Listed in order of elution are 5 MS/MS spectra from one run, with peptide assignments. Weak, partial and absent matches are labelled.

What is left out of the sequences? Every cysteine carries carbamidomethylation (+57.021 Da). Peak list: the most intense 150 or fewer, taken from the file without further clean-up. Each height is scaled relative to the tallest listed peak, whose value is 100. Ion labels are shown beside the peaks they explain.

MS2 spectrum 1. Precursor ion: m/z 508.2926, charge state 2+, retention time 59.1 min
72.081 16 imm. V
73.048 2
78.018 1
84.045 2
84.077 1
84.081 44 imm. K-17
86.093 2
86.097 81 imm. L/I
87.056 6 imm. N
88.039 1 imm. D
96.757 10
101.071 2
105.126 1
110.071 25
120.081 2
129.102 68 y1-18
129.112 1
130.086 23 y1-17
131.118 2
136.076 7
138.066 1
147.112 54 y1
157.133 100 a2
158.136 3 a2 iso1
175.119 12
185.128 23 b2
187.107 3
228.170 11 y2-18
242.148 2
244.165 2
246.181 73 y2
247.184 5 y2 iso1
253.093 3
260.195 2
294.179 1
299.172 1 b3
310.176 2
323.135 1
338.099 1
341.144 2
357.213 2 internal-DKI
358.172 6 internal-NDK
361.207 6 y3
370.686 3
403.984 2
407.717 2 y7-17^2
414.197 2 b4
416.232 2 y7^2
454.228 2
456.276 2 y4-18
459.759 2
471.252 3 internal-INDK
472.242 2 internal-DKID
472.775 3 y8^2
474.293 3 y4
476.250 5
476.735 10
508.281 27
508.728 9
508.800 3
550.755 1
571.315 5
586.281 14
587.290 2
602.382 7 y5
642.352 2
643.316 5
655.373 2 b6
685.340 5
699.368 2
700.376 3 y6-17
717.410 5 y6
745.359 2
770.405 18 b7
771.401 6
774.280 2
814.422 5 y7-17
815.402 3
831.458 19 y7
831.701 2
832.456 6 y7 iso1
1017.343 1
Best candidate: AINDKIDVK (very high)

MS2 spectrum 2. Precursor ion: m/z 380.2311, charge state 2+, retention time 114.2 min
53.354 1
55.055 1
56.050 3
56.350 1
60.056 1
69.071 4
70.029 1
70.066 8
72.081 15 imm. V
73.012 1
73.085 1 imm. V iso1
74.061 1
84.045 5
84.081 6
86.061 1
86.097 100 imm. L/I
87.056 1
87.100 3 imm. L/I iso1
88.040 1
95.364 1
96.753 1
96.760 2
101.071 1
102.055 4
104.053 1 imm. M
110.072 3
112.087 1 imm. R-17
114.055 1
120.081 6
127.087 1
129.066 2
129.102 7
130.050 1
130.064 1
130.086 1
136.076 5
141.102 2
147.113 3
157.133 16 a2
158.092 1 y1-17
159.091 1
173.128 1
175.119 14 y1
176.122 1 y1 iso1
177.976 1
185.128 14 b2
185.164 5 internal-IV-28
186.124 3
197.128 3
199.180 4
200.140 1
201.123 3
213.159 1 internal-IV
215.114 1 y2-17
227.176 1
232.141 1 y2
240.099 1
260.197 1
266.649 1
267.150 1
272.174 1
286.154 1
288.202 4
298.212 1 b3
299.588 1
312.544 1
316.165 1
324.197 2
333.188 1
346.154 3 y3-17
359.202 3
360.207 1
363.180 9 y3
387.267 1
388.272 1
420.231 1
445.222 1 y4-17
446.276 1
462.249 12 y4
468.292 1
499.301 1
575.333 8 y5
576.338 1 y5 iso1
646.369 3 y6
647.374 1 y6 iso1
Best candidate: IAIVMGR (very high)

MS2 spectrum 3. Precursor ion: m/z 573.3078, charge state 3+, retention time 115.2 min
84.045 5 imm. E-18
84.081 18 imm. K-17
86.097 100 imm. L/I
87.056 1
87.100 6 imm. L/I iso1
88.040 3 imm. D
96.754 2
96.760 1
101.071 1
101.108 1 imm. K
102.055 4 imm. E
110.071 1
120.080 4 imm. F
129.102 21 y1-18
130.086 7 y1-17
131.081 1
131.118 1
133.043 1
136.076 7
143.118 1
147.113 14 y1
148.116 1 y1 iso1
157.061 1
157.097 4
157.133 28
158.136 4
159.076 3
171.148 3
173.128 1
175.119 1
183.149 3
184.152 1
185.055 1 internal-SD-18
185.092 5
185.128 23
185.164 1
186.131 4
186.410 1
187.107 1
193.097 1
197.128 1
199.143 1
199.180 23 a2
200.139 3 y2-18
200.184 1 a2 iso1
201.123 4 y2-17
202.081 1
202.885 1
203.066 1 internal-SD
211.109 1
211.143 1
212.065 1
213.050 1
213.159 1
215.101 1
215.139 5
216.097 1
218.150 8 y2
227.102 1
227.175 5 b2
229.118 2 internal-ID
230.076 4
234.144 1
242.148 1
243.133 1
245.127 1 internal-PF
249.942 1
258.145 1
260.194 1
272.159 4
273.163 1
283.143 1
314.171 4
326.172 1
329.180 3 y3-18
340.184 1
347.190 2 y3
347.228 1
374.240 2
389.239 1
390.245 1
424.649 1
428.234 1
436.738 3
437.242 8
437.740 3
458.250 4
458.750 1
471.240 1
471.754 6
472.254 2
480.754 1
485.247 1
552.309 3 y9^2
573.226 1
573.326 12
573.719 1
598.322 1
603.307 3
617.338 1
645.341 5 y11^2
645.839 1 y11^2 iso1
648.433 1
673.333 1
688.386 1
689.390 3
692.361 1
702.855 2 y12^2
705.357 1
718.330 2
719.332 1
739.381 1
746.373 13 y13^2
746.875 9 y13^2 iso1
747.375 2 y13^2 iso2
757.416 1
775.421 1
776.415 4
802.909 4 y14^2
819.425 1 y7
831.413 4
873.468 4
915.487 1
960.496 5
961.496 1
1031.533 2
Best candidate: LLSDADKRPFIDEAK (very high)

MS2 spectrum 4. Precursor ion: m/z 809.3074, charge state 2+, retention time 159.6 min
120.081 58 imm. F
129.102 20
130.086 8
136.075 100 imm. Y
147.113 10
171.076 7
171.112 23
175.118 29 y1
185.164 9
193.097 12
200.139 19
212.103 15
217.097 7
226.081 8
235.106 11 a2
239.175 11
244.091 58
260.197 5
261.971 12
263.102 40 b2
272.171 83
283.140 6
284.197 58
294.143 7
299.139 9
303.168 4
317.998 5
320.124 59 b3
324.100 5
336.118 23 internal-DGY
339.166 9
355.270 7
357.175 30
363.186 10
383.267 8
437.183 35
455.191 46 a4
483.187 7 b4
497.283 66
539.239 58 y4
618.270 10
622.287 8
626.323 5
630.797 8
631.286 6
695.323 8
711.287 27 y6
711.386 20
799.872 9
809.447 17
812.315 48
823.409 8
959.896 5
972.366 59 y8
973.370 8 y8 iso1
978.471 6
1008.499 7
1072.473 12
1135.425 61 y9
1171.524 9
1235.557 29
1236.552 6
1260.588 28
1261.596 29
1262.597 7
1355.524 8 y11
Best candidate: FDGYYCTGDGCFR (very high)

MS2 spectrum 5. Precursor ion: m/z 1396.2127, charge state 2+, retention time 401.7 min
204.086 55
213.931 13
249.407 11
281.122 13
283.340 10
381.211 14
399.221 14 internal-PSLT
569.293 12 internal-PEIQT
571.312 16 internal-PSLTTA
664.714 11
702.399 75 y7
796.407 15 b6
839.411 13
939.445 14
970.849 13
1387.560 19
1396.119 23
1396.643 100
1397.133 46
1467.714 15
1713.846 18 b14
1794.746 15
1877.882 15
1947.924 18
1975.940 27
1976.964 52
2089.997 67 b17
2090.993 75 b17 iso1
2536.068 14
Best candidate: LYEFSRPEIQTTTFYVNPSLTTAL (low)

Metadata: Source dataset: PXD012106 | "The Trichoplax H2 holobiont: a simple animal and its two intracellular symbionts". The analysed material came from Trichoplax sp. H2. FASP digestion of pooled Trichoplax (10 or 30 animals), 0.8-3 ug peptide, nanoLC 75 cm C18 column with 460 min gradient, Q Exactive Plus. Recorded for this sample: material: whole animals. Enzyme: trypsin. Fragmentation: HCD.